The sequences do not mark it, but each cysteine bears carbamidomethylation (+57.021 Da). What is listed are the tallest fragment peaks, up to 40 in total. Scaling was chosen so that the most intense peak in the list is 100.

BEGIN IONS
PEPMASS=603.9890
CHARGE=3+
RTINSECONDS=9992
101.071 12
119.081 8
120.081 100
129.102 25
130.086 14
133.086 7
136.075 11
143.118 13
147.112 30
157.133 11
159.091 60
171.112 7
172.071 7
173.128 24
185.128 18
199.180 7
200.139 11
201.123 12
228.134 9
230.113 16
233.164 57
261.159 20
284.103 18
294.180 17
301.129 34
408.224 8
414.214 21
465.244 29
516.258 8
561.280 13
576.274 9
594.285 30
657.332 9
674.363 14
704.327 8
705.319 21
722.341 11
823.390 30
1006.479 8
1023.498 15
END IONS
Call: FLWNLLSLTQEGNFK, confident, 99%
Modifications: none
Molecular formula: C86H128N20O23
Theoretical neutral mass: 1808.9461 Da
Matched intensity: 86%
Cleavages seen: 11 of 14
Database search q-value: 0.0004
Matched peaks: 120.081 (F immonium), 159.091 (W immonium), 233.164 (a2), 301.129 (int WN), 147.112 (y1), 594.285 (y5), 823.390 (y7), 465.244 (y4), 129.102 (y1-H2O), 173.128 (int LS-CO), 705.319 (y6-NH3), 414.214 (int LWN), 261.159 (b2), 294.180 (y2), 230.113 (int TQ), 1023.498 (y9), 130.086 (y1-NH3), 674.363 (b5), 561.280 (b4), 201.123 (int LS), 101.071 (Q immonium), 722.341 (y6), 200.139 (int NL-CO), 657.332 (b5-NH3), 228.134 (int NL), 576.274 (y5-H2O), 704.327 (y6-H2O), 408.224 (y3), 1006.479 (y9-NH3), 172.071 (int GN)

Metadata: For digestion, trypsin was used. Tandem mass spectra were obtained on Q Exactive by means of HCD fragmentation.